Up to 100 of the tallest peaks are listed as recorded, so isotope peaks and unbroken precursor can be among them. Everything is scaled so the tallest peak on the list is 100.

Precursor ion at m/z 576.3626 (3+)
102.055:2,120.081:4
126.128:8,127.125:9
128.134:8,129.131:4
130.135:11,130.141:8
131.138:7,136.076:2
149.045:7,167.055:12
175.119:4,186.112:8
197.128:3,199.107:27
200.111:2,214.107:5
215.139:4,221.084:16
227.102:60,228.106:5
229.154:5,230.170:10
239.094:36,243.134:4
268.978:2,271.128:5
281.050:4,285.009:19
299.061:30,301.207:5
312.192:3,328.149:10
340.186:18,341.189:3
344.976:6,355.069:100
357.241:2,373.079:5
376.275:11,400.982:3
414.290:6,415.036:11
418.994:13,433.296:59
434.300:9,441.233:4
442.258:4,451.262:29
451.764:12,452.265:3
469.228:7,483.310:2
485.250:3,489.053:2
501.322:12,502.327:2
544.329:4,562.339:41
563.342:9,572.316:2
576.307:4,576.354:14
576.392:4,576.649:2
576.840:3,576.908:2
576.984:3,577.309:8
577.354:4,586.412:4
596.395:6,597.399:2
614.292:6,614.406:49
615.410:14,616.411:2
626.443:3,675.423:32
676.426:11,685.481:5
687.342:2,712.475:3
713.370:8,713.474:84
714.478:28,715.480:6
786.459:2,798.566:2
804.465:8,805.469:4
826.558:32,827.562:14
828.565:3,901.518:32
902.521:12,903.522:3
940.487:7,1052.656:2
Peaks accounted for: y1+ 376.275, y2+ 433.296, y3+ 562.339, y4+ 675.423, y5+ 804.465, y6+ 901.518, y6++ 451.262, b1+ 301.207, b2+ 414.290, b3+ 501.322, b4+ 614.406, b5+ 713.474, b6+ 826.558, b8+ 1052.656, y3-H2O+ 544.329, y5-H2O+ 786.459, y6-H2O++ 442.258, b3-H2O+ 483.310, b4-H2O+ 596.395, a4+ 586.412, a5+ 685.481, a6+ 798.566, int(PE-CO) 199.107, int(EL-CO) 215.139, int(PE) 227.102, int(EL) 243.134, int(IPE) 340.186, int(PELE) 469.228, E immonium 102.055, cleaved tag 230.170, reporter 126.128, reporter 127.125, reporter 128.134, reporter 129.131, reporter 130.135, reporter 130.141, reporter 131.138, int(PE-CO) iso1 200.111, int(PE) iso1 228.106, int(IPE) iso1 341.189, y2+ iso1 434.300, y6++ iso1 451.764, y6++ iso2 452.265, b3+ iso1 502.327, y3+ iso1 563.342, b4-H2O+ iso1 597.399, b4+ iso1 615.410, b4+ iso2 616.411, y4+ iso1 676.426, b5+ iso1 714.478, b5+ iso2 715.480, y5+ iso1 805.469, b6+ iso1 827.562, b6+ iso2 828.565, y6+ iso1 902.521, y6+ iso2 903.522
Interpretation: (tmt)-ALSLVIPELEGK(tmt)
Assignment confidence: 99%
PTMs: a TMT 6/10/11-plex tag on the N-terminus and a TMT 6/10/11-plex tag on K12 | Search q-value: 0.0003

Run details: Sample: Oceanidesulfovibrio marinus. Experimental condition: run type: fraction series; strain: CS1; material: cells. Protease used: trypsin. Fragment spectra were generated by HCD and measured on Q Exactive Plus.